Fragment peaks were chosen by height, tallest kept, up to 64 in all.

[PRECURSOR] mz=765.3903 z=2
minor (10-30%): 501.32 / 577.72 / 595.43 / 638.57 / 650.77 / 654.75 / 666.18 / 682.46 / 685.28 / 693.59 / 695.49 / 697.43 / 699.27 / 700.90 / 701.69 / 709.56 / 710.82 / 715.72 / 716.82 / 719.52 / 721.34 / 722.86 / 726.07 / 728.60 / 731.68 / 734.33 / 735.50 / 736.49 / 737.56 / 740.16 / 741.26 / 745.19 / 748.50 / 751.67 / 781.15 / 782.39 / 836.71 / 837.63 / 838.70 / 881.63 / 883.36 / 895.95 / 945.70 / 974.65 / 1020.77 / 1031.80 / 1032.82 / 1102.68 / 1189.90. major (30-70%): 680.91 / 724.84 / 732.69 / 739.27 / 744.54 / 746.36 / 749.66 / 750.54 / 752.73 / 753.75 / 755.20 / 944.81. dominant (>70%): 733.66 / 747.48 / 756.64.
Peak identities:
- 638.57: y5
- 695.49: y6 +G
- 837.63: y8 +AA
- 974.65: y9 +H
- 1031.80: y10 +G
- 1102.68: y11 +A
- 1189.90: y12 +S
- 693.59: b8
- 1020.77: b12
- 756.64: p-H2O(2+)
- 838.70: y8 M+1
- 1032.82: y10 M+1
Peptide: IGAVSAGHAAGQEAYK, very high, 99%
PTMs: none; Molecular formula: C66H104N20O22; Calculated monoisotopic mass: 1528.7634 Da; Error: +1.7 ppm; Intensity explained: 18%; Bonds covered: 8 of 15; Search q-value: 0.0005; From protein: Uncharacterized protein (SELMODRAFT_141946, D8QWX3); Residues: 36-51; Protein's organism: Selaginella moellendorffii; Residues the ladder does not order: I1-V4, E13-K16

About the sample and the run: This sample is of Selaginella moellendorffii origin. Proteins were subjected to digestion with trypsin. The instrument in this experiment was Orbitrap Fusion Lumos. Low-resolution MS/MS; allow 0.5 m/z on fragment masses.